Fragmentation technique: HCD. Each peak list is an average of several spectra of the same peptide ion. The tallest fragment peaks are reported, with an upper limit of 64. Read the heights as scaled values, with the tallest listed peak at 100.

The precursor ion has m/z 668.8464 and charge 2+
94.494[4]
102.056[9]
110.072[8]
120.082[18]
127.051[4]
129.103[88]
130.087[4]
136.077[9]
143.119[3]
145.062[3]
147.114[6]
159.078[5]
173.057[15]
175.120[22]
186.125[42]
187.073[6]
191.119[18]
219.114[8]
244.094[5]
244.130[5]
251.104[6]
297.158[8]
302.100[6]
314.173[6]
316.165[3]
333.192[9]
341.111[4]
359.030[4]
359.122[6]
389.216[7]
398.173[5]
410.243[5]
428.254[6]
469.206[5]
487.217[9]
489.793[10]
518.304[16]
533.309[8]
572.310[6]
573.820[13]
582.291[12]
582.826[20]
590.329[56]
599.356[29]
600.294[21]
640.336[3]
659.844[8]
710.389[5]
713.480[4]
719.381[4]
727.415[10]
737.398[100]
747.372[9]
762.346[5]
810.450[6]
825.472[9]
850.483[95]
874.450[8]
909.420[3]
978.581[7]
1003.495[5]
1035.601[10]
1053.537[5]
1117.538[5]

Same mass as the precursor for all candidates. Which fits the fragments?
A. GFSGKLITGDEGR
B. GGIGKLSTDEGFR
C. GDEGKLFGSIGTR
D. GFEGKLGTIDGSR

Answer: C (GDEGKLFGSIGTR).

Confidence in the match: 0.99
Fragment annotation: imm(E) 102.056, imm(F) 120.082, a2+ 145.062, GT internal 159.078, b2+ 173.057, y1+ 175.120, GK internal 186.125, EG internal 187.073, b3+ 302.100, y3-NH3+ 316.165, y3+ 333.192, b4-H2O+ 341.111, b4+ 359.122, EGKL internal 428.254, b5-H2O+ 469.206, b5+ 487.217, y9++ 489.793, y10++ 518.304, y5+ 533.309, y11-H2O++ 573.820, b6-H2O+ 582.291, y11++ 582.826, y6+ 590.329, y12++ 640.336, parent-H2O++ 659.844, y7-H2O+ 719.381, y7+ 737.398, b7+ 747.372, y8+ 850.483, y9+ 978.581, y10+ 1035.601